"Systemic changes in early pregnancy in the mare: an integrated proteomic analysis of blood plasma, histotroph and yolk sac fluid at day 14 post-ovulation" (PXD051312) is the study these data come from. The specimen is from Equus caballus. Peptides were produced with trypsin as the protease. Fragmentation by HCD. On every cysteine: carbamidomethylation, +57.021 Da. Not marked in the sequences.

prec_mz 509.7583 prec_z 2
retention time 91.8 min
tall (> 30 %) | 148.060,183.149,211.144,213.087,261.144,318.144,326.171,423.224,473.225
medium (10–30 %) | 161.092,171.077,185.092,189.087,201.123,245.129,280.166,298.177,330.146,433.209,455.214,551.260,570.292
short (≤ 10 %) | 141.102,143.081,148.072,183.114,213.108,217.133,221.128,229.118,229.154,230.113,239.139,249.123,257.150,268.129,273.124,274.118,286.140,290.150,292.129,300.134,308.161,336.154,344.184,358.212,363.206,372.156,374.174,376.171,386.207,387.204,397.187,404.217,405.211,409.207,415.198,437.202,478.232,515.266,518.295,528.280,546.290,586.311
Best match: STFPLPDLE (99%)
Theoretical neutral mass: 1017.5019 Da | Share of listed intensity explained: 48% | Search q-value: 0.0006 | Protein's organism: Equus caballus | Precursor neutral mass: 1017.502 Da | Termini: one end was not made by the enzyme | Residues whose order the peaks leave open: S1-T2
Explained peaks:
148.060,y1+
161.092,a2+
171.077,b2-H2O+
189.087,b2+
261.144,y2+
308.161,a3+
318.144,b3-H2O+
326.171,LPD internal
336.154,b3+
358.212,FPL internal
376.171,y3+
405.211,a4+
415.198,b4-H2O+
423.224,PLPD internal
433.209,b4+
455.214,y4-H2O+
473.225,y4+
518.295,a5+
528.280,b5-H2O+
546.290,b5+
586.311,y5+